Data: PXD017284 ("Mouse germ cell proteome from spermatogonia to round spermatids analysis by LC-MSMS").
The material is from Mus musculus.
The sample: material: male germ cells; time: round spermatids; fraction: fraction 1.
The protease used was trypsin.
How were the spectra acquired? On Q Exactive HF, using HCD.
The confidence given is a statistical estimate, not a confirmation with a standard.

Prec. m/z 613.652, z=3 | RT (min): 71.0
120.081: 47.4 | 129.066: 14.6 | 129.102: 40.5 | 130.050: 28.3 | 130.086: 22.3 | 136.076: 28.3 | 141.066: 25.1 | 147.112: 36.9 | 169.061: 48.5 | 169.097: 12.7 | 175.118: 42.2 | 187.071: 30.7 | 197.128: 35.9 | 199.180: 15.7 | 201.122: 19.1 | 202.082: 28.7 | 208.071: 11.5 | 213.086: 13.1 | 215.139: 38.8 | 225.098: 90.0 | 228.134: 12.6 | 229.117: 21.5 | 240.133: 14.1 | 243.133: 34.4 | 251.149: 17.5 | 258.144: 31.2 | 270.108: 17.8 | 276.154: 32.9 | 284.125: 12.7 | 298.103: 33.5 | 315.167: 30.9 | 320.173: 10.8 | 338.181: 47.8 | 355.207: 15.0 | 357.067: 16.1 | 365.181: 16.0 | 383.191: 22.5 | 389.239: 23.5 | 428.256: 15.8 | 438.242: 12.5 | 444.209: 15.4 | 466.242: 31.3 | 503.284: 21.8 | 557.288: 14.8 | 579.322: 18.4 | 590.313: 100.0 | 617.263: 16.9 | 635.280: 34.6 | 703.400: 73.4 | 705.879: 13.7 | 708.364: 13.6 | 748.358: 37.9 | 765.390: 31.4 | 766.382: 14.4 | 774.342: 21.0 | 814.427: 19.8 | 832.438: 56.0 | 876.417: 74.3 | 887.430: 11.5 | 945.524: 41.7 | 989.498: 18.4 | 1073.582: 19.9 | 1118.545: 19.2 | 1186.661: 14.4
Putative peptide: EGEISHLQLEISNLEK
Conf.: 99%
Backbone bonds with an ion: 12 of 15; Protein match: TATA element modulatory factor (Tmf1, B9EKI3); Observed mass: 1837.934 Da; Order not shown by the fragments: E1-G2, E3-I4, S5-H6
Assigned peaks: y1-H2O at 129.102; y1-NH3 at 130.086; y1 at 147.112; b2-H2O at 169.061; b2 at 187.071; int. IS at 201.122; int. SN at 202.082; int. EI-CO at 215.139; int. SH at 225.098; int. NL at 228.134; int. EI at 243.133; int. HL at 251.149; y2-H2O at 258.144; y2 at 276.154; b3-H2O at 298.103; int. ISN at 315.167; int. ISH-H2O at 320.173; int. ISH at 338.181; y3 at 389.239; int. EISN at 444.209; int. SHLQ at 466.242; y4 at 503.284; y5 at 590.313; b6-H2O at 635.280; y6 at 703.400; y12²⁺ at 705.879; b7-H2O at 748.358; b7 at 766.382; y7-H2O at 814.427; y7 at 832.438; b8-H2O at 876.417; y8 at 945.524; b9-H2O at 989.498; y9 at 1073.582; b10-H2O at 1118.545; y10 at 1186.661